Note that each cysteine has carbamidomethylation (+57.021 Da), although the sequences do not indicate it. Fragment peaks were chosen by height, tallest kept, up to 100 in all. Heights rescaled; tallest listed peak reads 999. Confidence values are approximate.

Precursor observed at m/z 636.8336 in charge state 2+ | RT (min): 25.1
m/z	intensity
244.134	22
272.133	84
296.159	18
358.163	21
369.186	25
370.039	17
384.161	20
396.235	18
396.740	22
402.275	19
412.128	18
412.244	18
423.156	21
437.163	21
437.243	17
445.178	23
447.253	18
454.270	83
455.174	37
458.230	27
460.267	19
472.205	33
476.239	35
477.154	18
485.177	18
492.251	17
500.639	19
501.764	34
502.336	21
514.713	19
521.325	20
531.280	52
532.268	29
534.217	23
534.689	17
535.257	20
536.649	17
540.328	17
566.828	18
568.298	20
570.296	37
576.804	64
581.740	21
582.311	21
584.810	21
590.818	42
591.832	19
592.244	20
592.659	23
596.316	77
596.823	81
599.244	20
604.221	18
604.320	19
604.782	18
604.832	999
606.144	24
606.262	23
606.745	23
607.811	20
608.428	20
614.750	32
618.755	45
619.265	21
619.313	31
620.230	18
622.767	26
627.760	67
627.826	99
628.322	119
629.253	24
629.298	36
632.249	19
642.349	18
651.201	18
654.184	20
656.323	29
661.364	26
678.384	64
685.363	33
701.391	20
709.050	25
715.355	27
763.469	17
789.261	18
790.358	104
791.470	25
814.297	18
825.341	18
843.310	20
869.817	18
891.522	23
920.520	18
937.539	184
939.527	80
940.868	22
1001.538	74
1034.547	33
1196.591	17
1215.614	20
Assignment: RDPIM(+15.99)ILQDR
ID confidence: 0.85
PTMs: oxidation on M5
Precursor mass error: -10.2 ppm
Matched intensity: 43%
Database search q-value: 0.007
Neutral mass: 1271.653 Da
Fragment ions: 604.832 (prec-CH4SO(2+)), 937.539 (y8-CH4SO), 628.322 (prec-NH3(2+)), 627.826 (prec-H2O(2+)), 272.133 (b2), 1001.538 (y8), 678.384 (b6-CH4SO), 531.280 (y4), 629.298 (b5), 369.186 (b3), 791.470 (b7-CH4SO), 244.134 (a2)

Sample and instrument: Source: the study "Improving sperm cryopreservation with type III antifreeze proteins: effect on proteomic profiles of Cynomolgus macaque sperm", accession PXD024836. Sample conditions: organism: Macaca fascicularis; material: sperm. The digestion used trypsin. Tandem mass spectra were obtained on timsTOF Pro.